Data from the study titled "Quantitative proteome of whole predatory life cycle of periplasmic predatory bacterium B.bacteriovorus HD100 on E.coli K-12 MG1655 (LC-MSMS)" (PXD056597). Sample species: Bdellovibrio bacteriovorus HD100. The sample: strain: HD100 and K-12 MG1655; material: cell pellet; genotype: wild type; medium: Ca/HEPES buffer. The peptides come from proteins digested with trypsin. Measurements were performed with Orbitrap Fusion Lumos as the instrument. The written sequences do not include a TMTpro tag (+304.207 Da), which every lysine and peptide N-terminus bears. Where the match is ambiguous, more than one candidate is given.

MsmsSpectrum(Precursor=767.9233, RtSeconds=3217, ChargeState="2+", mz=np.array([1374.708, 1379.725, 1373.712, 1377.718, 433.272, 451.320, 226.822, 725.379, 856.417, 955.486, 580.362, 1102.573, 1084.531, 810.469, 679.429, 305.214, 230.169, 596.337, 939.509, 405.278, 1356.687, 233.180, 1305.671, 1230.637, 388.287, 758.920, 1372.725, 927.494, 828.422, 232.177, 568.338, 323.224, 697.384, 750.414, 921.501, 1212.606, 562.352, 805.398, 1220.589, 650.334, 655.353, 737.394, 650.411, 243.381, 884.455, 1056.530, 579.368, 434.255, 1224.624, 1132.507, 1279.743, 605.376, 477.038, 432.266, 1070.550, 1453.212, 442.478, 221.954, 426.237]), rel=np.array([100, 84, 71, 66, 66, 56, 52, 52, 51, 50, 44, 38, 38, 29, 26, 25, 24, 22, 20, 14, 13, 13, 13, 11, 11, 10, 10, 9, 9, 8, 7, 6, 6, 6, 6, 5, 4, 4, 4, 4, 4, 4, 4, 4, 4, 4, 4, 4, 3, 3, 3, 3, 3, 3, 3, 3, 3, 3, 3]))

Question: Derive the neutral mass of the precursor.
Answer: It is 1533.832 Da, since (m/z − 1.00728) × 2 gives that value.

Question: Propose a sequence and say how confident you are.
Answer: QYEMVEK (confident)

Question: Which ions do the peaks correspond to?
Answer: 305.214 intact tag; 405.278 a(1); 433.272 b(1); 451.320 y(1); 562.352 y(2)-H2O; 568.338 a(2); 580.362 y(2); 596.337 b(2); 679.429 y(3); 697.384 a(3); 725.379 b(3); 758.920 prec-H2O^2; 810.469 y(4); 828.422 a(4); 856.417 b(4); 921.501 y(5)-H2O; 927.494 a(5); 939.509 y(5); 955.486 b(5); 1056.530 a(6); 1084.531 b(6); 1102.573 y(6)

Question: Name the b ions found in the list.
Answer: b1, b2, b3, b4, b5 and b6.